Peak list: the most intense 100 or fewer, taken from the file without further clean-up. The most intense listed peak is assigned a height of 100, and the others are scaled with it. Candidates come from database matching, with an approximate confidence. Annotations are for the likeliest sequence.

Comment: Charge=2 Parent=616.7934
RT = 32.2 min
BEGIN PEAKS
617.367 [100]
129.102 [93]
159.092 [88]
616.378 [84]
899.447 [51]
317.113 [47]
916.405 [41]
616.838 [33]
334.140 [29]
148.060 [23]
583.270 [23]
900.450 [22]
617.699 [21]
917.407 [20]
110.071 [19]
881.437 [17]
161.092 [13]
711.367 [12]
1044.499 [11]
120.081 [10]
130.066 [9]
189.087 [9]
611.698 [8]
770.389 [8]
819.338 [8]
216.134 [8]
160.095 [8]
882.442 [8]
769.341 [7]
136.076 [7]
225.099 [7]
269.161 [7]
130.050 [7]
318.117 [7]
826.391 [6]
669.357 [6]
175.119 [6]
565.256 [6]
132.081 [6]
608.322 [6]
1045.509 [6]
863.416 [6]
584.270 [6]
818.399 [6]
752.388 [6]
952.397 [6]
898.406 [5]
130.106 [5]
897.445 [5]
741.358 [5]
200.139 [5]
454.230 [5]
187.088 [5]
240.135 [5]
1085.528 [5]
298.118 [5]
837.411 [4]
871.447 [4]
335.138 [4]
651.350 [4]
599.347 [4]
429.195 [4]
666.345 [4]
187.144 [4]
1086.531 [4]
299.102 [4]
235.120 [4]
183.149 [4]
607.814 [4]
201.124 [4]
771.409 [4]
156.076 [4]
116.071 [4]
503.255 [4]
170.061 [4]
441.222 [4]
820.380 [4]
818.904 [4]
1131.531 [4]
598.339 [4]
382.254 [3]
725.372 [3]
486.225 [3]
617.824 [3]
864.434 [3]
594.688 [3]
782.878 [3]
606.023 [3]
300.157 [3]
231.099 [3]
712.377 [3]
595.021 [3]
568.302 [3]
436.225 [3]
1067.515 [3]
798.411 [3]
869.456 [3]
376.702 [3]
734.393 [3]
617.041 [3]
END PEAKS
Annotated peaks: 130.050: y1-H2O | 148.060: y1 | 159.092: immonium W | 160.095: immonium W 13C | 161.092: a2 | 189.087: b2 | 216.134: int(SK) | 231.099: int(TE) | 300.157: b3-NH3 | 334.140: y2 | 376.702: b8-H2O^2 | 441.222: b9-H2O^2 | 454.230: int(PPGTT) | 583.270: int(PPGTTE) | 584.270: int(PPGTTE) 13C | 651.350: b7-H2O | 669.357: b7 | 752.388: b8-H2O | 871.447: a9 | 881.437: b9-H2O | 882.442: b9-H2O 13C | 899.447: b9 | 900.450: b9 13C | 916.405: y8 | 917.407: y8 13C | 1044.499: y9 | 1045.509: y9 13C | 1067.515: b10-H2O | 1085.528: b10 | 1086.531: b10 13C | 1131.531: y10
Possible peptides:
1. TSKPPGTTEWE - 99%
Modifications: none
Formula: C54H81N13O20
Bond coverage: 6 of 10
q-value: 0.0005
Protein's organism: Homo sapiens
Order taken from the database: P4-T7, T8-E9

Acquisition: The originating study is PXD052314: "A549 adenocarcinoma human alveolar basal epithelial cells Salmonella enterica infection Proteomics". The study covers Escherichia coli and Homo sapiens. Recorded for this sample: strain: A549; material: cells. Was there a digestion step? No, the peptides were measured without protease treatment. Spectra were recorded on Orbitrap Exploris 480 using HCD fragmentation.